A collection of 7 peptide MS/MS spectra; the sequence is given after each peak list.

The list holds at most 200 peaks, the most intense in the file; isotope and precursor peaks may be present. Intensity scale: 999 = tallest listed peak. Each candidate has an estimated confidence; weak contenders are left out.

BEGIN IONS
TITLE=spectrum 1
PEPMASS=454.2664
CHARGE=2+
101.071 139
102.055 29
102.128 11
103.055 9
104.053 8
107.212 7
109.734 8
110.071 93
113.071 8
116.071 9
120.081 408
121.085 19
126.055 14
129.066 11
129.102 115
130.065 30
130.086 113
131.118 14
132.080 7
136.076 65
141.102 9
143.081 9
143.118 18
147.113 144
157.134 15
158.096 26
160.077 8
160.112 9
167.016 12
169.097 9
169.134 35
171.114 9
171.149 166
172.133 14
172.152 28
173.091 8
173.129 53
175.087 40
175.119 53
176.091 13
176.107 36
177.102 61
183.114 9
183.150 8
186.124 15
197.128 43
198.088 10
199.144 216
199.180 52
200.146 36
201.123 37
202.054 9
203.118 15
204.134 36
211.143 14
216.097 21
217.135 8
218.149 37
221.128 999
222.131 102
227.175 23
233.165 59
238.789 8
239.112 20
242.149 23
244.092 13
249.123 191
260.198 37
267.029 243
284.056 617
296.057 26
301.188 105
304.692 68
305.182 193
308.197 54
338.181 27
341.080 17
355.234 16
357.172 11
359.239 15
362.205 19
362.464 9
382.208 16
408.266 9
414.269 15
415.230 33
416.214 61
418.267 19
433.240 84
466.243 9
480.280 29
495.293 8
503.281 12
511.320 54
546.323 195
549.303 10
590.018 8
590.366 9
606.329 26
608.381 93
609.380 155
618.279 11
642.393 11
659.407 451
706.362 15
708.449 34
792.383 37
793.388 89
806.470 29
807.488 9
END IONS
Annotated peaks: [(147.113, "y(1) +K"), (218.149, "y(2) +A"), (305.182, "y(3) +S"), (433.240, "y(4) +Q"), (546.323, "y(5) +L"), (659.407, "y(6) +L"), (806.470, "y(7) +F"), (249.123, "b(2) +TF"), (362.205, "b(3) +L"), (129.102, "y(1)-H2O"), (130.086, "y(1)-NH3"), (201.123, "y(2)-NH3"), (415.230, "y(4)-H2O"), (416.214, "y(4)-NH3"), (221.128, "a(2)"), (198.088, "int(QS-H2O)"), (199.180, "int(LL-CO)"), (216.097, "int(QS)"), (227.175, "int(LL)"), (242.149, "int(LQ)"), (355.234, "int(LLQ)"), (101.071, "imm. Q"), (120.081, "imm. F"), (121.085, "imm. F iso1"), (222.131, "a(2) iso1")]
Ranking:
1) TFLLQSAK, high, 98%
Error: +0.9 ppm
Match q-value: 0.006
Precursor neutral mass: 906.518 Da

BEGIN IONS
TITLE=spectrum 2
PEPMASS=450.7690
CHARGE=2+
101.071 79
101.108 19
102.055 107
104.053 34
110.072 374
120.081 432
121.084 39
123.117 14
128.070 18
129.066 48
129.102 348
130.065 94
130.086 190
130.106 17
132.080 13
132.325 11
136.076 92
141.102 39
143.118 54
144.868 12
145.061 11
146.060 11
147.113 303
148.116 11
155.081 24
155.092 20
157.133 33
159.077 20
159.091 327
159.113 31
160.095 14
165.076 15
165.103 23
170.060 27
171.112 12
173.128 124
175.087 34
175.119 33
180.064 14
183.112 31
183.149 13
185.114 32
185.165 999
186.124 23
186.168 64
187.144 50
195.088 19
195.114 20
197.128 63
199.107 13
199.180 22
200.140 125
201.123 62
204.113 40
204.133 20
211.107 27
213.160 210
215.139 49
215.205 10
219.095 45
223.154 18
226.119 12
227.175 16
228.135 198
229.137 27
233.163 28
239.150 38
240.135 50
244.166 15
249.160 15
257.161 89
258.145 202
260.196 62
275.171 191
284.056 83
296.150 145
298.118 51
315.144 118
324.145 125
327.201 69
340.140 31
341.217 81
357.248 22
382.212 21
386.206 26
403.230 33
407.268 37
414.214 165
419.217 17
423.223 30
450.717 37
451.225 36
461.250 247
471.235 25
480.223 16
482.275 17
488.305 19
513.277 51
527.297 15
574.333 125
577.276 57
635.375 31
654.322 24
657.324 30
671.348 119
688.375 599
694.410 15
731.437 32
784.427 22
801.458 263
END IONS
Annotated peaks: [(147.113, "y(1) +K"), (275.171, "y(2) +Q"), (461.250, "y(3) +W"), (574.333, "y(4) +L"), (688.375, "y(5) +N"), (801.458, "y(6) +L"), (213.160, "b(2) +VL"), (327.201, "b(3) +N"), (129.102, "y(1)-H2O"), (130.086, "y(1)-NH3"), (257.161, "y(2)-H2O"), (258.145, "y(2)-NH3"), (671.348, "y(5)-NH3"), (784.427, "y(6)-NH3"), (185.165, "a(2)"), (200.140, "int(LN-CO)"), (228.135, "int(LN)"), (315.144, "int(WQ)"), (341.217, "int(LNL)"), (414.214, "int(NLW)"), (527.297, "int(LNLW)"), (101.071, "imm. Q"), (101.108, "imm. K"), (159.091, "imm. W"), (130.106, "y(1)-H2O iso1"), (148.116, "y(1) iso1"), (160.095, "imm. W iso1"), (186.168, "a(2) iso1"), (229.137, "int(LN) iso1")]
Ranking:
1) VLNLWQK, fairly high, 95%
Error: +0.6 ppm
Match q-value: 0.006
Precursor neutral mass: 899.523 Da

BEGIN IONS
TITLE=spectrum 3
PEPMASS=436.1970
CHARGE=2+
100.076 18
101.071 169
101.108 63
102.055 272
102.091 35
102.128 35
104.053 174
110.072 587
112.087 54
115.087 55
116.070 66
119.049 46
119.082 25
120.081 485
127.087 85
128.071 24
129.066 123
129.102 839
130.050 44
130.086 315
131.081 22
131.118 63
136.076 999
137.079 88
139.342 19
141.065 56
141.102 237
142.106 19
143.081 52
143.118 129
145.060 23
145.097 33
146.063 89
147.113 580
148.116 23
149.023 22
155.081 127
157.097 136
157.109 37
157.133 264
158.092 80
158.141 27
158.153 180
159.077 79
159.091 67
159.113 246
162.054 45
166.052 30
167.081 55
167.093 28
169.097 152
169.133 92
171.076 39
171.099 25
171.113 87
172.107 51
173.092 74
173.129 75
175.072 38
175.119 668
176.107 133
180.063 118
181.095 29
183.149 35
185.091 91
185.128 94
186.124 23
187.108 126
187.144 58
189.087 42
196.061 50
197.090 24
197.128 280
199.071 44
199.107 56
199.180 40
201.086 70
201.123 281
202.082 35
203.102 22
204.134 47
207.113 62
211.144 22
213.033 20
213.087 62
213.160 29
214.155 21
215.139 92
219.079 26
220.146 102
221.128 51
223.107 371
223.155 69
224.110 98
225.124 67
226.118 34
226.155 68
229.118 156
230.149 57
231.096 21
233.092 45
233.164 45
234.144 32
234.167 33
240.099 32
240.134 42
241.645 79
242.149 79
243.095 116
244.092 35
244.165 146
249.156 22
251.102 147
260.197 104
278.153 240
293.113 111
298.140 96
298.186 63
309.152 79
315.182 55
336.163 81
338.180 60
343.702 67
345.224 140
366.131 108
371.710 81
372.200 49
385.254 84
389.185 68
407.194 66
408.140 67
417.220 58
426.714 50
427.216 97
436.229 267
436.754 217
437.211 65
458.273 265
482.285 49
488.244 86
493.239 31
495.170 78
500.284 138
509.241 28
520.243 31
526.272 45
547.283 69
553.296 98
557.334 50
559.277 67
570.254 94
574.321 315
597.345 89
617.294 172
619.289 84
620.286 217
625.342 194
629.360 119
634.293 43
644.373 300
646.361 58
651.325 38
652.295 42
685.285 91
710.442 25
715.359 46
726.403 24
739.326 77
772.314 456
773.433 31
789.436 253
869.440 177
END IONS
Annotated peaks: [(147.113, "y(1) +K"), (278.153, "y(2) +M"), (407.194, "y(3) +E"), (570.254, "y(4) +Y"), (685.285, "y(5) +D"), (772.314, "y(6) +S"), (187.108, "b(2) +VS"), (129.102, "y(1)-H2O"), (130.086, "y(1)-NH3"), (389.185, "y(3)-H2O"), (169.097, "b(2)-H2O"), (159.113, "a(2)"), (366.131, "int(SDY)"), (408.140, "int(DYE)"), (495.170, "int(SDYE)"), (101.108, "imm. K"), (102.055, "imm. E"), (104.053, "imm. M"), (136.076, "imm. Y"), (137.079, "imm. Y iso1"), (148.116, "y(1) iso1")]
Ranking:
1) VSDYEMK, fairly high, 95%
Error: +0.1 ppm
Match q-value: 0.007
Precursor neutral mass: 870.379 Da

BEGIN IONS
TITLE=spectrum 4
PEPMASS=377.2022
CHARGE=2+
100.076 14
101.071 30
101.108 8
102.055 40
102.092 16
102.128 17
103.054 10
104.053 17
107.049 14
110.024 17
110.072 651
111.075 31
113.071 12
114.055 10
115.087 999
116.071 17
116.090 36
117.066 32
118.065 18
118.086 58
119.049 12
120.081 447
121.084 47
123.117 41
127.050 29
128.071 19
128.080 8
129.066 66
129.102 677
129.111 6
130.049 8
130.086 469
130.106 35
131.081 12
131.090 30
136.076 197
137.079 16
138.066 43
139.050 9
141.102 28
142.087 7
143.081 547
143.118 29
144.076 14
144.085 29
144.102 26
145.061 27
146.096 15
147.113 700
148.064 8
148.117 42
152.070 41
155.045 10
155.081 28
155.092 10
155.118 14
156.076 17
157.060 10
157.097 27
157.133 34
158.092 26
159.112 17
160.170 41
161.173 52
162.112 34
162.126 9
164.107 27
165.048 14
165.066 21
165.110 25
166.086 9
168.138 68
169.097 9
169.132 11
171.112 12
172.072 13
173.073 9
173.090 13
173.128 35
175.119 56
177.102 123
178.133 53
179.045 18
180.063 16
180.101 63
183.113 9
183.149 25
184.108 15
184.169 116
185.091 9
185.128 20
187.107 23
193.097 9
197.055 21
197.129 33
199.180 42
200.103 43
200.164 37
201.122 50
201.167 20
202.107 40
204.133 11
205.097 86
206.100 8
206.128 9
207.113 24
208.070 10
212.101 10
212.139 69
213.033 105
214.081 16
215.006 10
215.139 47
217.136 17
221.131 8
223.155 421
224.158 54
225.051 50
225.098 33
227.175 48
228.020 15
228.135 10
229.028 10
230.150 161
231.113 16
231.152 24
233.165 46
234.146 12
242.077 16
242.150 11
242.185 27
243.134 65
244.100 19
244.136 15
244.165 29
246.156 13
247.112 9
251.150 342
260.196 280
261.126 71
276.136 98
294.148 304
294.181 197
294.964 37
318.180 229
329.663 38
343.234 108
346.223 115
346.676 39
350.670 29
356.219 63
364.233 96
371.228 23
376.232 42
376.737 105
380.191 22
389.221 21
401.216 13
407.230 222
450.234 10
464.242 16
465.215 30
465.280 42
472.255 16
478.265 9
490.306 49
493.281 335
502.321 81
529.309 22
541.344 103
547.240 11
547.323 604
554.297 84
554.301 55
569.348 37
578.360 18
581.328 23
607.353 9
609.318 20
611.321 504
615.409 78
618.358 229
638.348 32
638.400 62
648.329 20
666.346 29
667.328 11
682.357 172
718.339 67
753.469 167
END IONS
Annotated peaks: [(147.113, "y(1) +K"), (294.148, "y(2) +M[+15.9949]"), (407.230, "y(3) +L"), (554.301, "y(4) +F"), (611.321, "y(5) +G"), (682.357, "y(6) +A"), (143.081, "b(2) +AA"), (200.103, "b(3) +G"), (129.102, "y(1)-H2O"), (130.086, "y(1)-NH3"), (230.150, "y(2)-CH4SO"), (276.136, "y(2)-H2O"), (343.234, "y(3)-CH4SO"), (389.221, "y(3)-H2O"), (547.323, "y(5)-CH4SO"), (618.358, "y(6)-CH4SO"), (115.087, "a(2)"), (318.180, "int(GFL)"), (465.215, "int(GFLM[+15.9949])"), (101.108, "imm. K"), (104.053, "imm. M"), (120.081, "imm. F"), (116.090, "a(2) iso1"), (121.084, "imm. F iso1"), (131.090, "y(1)-NH3 iso1"), (144.085, "b(2) iso1"), (148.117, "y(1) iso1"), (231.152, "y(2)-CH4SO iso1")]
Ranking:
1) AAGFLM[+15.9949]K, fairly high, 95%
Error: +1.0 ppm
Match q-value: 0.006
Precursor neutral mass: 752.390 Da

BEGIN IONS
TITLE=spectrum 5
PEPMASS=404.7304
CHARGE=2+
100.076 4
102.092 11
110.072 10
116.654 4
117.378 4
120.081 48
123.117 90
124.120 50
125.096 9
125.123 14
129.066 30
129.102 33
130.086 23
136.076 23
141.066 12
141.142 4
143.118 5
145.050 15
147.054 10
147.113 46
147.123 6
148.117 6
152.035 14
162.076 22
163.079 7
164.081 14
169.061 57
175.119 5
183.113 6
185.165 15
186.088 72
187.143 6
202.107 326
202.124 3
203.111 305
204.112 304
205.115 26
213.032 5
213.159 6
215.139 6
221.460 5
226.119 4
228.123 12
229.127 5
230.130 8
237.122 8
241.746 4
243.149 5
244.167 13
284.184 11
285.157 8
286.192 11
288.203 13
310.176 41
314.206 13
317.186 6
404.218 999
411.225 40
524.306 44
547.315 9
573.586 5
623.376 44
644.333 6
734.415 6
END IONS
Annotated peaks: [(147.113, "y(1) +K"), (310.176, "y(2) +Y"), (411.225, "y(3) +T"), (524.306, "y(4) +I"), (623.376, "y(5) +V"), (186.088, "b(2) +GQ"), (285.157, "b(3) +V"), (129.102, "y(1)-H2O"), (130.086, "y(1)-NH3"), (734.415, "y(6)-NH3"), (169.061, "b(2)-NH3"), (644.333, "b(6)-H2O"), (314.206, "int(VIT)"), (136.076, "imm. Y"), (148.117, "y(1) iso1")]
Ranking:
1) GQVITYK, fairly high, 90%
Error: -3.5 ppm
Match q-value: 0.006
Precursor neutral mass: 807.446 Da

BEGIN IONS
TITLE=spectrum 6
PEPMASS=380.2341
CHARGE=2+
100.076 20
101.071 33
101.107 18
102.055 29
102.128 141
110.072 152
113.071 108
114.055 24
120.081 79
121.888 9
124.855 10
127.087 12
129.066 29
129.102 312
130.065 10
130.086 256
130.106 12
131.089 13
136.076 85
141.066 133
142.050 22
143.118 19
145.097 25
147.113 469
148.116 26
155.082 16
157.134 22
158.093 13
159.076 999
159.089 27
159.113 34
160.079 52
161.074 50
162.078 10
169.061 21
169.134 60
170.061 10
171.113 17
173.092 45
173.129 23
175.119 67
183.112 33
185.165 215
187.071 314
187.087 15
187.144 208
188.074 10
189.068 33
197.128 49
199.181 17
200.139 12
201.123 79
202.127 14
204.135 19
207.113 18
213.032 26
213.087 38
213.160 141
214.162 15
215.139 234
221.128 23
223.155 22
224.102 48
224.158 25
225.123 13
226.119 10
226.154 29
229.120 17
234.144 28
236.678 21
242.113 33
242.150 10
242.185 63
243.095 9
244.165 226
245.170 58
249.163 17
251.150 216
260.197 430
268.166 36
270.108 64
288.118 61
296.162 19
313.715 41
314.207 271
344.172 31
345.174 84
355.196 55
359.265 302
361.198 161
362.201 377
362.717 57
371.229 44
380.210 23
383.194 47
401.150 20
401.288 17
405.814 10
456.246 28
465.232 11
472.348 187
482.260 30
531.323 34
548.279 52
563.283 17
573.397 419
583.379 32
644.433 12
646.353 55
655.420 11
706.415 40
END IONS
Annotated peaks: [(147.113, "y(1) +K"), (260.197, "y(2) +I"), (359.265, "y(3) +V"), (472.348, "y(4) +I"), (236.678, "y(4)^2+"), (573.397, "y(5) +T"), (644.433, "y(6) +A"), (187.071, "b(2) +DA"), (288.118, "b(3) +T"), (129.102, "y(1)-H2O"), (130.086, "y(1)-NH3"), (242.185, "y(2)-H2O"), (313.715, "y(6)-H2O^2+"), (314.207, "y(6)-NH3^2+"), (169.061, "b(2)-H2O"), (270.108, "b(3)-H2O"), (383.194, "b(4)-H2O"), (482.260, "b(5)-H2O"), (159.076, "a(2)"), (371.229, "precursor-H2O^2+"), (145.097, "int(AT-CO)"), (155.082, "int(AT-H2O)"), (173.092, "int(AT)"), (185.165, "int(IV-CO)"), (187.144, "int(TI-CO)"), (197.128, "int(TI-H2O)"), (213.160, "int(IV)"), (215.139, "int(TI)"), (101.107, "imm. K"), (130.106, "y(1)-H2O iso1"), (131.089, "y(1)-NH3 iso1"), (148.116, "y(1) iso1"), (160.079, "a(2) iso1"), (188.074, "b(2) iso1"), (214.162, "int(IV) iso1")]
Ranking:
1) DATIVIK, fairly high, 90%
Error: -0.2 ppm
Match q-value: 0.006
Precursor neutral mass: 758.454 Da

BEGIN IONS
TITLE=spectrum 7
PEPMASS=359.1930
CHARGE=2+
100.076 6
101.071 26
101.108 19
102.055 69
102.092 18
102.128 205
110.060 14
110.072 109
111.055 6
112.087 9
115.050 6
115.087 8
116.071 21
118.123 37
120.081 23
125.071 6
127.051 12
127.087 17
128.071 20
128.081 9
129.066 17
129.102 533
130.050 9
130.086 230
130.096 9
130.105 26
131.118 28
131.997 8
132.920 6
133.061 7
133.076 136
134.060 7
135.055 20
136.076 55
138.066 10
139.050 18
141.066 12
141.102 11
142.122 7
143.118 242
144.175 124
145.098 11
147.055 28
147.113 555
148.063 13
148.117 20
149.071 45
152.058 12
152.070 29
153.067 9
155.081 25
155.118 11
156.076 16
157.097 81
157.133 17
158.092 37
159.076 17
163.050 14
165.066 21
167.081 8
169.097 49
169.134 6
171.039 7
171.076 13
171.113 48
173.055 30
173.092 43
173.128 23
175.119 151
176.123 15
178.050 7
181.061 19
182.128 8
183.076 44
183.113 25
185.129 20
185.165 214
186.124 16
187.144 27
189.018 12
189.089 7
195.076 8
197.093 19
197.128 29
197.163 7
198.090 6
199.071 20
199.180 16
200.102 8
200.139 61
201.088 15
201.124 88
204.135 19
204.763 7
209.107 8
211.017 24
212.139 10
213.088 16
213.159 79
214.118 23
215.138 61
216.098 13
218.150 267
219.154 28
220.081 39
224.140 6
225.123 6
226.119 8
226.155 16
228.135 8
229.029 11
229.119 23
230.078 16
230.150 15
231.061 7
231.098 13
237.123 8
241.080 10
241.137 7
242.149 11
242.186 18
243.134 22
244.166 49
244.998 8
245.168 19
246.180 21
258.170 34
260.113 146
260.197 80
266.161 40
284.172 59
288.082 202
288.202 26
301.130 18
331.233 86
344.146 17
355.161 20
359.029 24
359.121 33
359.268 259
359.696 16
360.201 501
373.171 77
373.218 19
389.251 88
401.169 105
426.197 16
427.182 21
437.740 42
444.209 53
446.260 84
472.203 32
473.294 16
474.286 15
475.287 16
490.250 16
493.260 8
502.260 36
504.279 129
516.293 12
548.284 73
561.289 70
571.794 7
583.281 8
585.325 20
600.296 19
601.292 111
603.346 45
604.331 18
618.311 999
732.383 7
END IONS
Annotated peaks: [(147.113, "y(1) +K"), (218.150, "y(2) +A"), (331.233, "y(3) +I"), (446.260, "y(4) +D"), (561.289, "y(5) +D"), (618.311, "y(6) +G"), (157.097, "b(2) +VG"), (130.086, "y(1)-NH3"), (200.139, "y(2)-H2O"), (201.124, "y(2)-NH3"), (600.296, "y(6)-H2O"), (129.102, "a(2)"), (157.133, "int(IA-CO)"), (173.055, "int(GD)"), (185.129, "int(IA)"), (229.119, "int(DI)"), (231.061, "int(DD)"), (288.082, "int(GDD)"), (344.146, "int(DDI)"), (401.169, "int(GDDI)"), (101.108, "imm. K"), (148.117, "y(1) iso1"), (219.154, "y(2) iso1")]
Ranking:
1) VGDDIAK, fairly high, 95%
Error: +1.4 ppm
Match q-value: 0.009
Precursor neutral mass: 716.371 Da

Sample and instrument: The sample is from Danio rerio. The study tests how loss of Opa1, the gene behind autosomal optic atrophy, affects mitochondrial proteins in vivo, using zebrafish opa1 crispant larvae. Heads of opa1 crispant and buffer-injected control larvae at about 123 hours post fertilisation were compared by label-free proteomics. Enzyme used for proteolysis: trypsin. Acquisition was done on Q Exactive. Fragment m/z values are singly charged equivalents where a charge could be assigned, and as recorded otherwise.